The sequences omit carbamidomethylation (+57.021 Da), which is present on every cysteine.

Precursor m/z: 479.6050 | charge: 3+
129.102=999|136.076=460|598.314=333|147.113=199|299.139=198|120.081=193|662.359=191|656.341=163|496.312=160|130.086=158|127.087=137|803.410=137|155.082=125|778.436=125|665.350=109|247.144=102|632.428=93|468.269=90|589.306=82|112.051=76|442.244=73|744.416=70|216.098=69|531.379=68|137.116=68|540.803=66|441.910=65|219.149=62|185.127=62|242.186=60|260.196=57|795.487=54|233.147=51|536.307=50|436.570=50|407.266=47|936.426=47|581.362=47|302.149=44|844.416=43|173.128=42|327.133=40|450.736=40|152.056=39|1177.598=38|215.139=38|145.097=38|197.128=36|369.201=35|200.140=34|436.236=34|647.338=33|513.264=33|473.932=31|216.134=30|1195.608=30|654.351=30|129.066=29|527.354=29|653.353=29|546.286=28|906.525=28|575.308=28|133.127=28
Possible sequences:
- LKDSSKLEEFIK | 0.99
Chemical formula: C65H109N15O21 | Mass error: +0.6 ppm | Share of listed intensity explained: 50% | Bond coverage: 10 of 11 | Organism: Homo sapiens
Peak identities: y1-H2O (129.102); y10++ (598.314); y1 (147.113); F immonium (120.081); y11++ (662.359); y1-NH3 (130.086); y6 (778.436); y5 (665.350); b10++ (589.306); b8-H2O++ (442.244); y9++ (540.803); y11+++ (441.910); b2 (242.186); y2 (260.196); y4 (536.307); y3 (407.266); b10 (1177.598); y5-H2O (647.338); b5-H2O (513.264); parent-NH3+++ (473.932); y10 (1195.608); y11-H2O++ (653.353); y7 (906.525)

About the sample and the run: The sample was sourced from Homo sapiens. Sample conditions: extract: whole proteome; method: triplex SILAC (light/medium/heavy), basic reversed-phase fractionation, Q Exactive; silac mix: light lenalidomide 1 uM, medium lenalidomide 10 uM, heavy DMSO; fraction: 04. The protein sample was treated with trypsin for digestion. Fragmentation type: HCD.